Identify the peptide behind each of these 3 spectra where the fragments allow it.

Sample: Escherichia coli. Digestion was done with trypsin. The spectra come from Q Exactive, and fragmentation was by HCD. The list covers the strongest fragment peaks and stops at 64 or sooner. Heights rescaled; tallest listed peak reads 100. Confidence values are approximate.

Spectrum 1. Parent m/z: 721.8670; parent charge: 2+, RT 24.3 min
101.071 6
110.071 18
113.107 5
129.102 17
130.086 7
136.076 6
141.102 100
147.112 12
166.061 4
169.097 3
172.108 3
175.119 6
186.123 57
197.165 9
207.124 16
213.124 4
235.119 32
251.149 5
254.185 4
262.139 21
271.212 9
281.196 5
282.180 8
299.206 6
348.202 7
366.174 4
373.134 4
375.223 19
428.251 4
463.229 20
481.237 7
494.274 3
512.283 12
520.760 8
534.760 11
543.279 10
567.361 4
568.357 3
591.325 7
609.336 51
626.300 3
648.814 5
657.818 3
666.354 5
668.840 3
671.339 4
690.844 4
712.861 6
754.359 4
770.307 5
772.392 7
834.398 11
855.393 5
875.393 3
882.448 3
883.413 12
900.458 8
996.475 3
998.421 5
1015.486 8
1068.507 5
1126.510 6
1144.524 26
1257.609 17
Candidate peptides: {"[+57.0215]-KLEDQYPHLDK": "75%", "K[+57.0215]LEDQYPHLDK": "15%"}
These differ only in where the modification sits.
Fragment matches (top candidate): 101.071 immonium Q, 110.071 immonium H, 129.102 y1-H2O, 130.086 y1-NH3, 136.076 immonium Y, 147.112 y1, 186.123 b1, 207.124 int. PH-CO, 235.119 int. PH, 251.149 int. HL, 262.139 y2, 271.212 a2, 281.196 b2-H2O, 282.180 b2-NH3, 299.206 b2, 348.202 int. PHL, 366.174 int. HLD, 373.134 int. EDQ, 375.223 y3, 428.251 b3, 463.229 int. PHLD, 494.274 y4-H2O, 512.283 y4, 534.760 b8++, 543.279 b4, 591.325 y5-H2O, 609.336 y5, 648.814 b10++, 671.339 b5, 712.861 precursor-H2O++, 772.392 y6, 834.398 b6, 882.448 y7-H2O, 900.458 y7, 1015.486 y8, 1068.507 b8, 1126.510 y9-H2O, 1144.524 y9, 1257.609 y10

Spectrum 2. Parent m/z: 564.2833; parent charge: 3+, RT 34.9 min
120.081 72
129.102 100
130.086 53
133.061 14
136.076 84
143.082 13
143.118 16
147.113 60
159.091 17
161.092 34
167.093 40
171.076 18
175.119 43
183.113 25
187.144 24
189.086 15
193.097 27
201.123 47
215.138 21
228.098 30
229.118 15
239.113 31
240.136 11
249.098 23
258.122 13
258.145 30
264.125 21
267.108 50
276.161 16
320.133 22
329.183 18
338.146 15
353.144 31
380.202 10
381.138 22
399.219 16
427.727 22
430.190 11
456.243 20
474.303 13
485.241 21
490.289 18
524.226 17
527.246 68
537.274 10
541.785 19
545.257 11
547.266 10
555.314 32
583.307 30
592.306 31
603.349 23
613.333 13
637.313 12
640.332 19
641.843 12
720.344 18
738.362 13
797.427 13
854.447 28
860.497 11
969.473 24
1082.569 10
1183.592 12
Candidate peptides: {"TSGYVTLDGH[+57.0215]EVVTR": "90%"}
Modified residues: carbamidomethylation on H10; Explained intensity: 30%; Bond coverage: 10 of 14; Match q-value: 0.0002
Fragment matches: 136.076 immonium Y, 161.092 a2, 171.076 b2-H2O, 175.119 y1, 189.086 b2, 228.098 b3-H2O, 399.219 y6++, 427.727 y7++, 474.303 y4, 485.241 y8++, 541.785 y9++, 583.307 y10-H2O++, 592.306 y10++, 603.349 y5, 641.843 y11++, 797.427 y6, 854.447 y7, 969.473 y8, 1082.569 y9, 1183.592 y10

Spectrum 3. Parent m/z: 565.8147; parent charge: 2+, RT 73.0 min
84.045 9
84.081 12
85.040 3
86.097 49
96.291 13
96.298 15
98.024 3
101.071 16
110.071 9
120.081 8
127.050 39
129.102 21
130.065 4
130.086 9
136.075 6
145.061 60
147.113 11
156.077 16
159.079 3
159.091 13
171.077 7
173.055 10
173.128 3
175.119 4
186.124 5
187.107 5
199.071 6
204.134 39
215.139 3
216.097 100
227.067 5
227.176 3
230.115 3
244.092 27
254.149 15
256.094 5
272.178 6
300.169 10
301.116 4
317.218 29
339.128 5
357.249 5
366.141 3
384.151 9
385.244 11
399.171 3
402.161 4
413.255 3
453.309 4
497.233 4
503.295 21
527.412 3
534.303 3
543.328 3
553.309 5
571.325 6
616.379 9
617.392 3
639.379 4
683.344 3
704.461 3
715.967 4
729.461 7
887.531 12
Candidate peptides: {"[+57.0215]-DAGTLLWLGK": "85%", "D[+57.0215]AGTLLWLGK": "5%"}
These differ only in where the modification sits.
Modified residues: carbamidomethylation on the N-terminus; Explained intensity: 67%; Bond coverage: 9 of 9; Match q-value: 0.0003
Fragment matches (top candidate): 84.081 immonium K-NH3, 86.097 immonium L/I, 129.102 y1-H2O, 130.086 y1-NH3, 145.061 a1, 147.113 y1, 159.091 immonium W, 173.055 b1, 186.124 y2-H2O, 187.107 y2-NH3, 204.134 y2, 215.139 int. TL, 216.097 a2, 227.176 int. LL, 230.115 int. AGT, 244.092 b2, 272.178 int. LW-CO, 300.169 int. LW, 301.116 b3, 317.218 y3, 384.151 b4-H2O, 385.244 int. GTLL, 402.161 b4, 413.255 int. LLW, 497.233 b5-H2O, 503.295 y4, 616.379 y5, 729.461 y6, 887.531 y8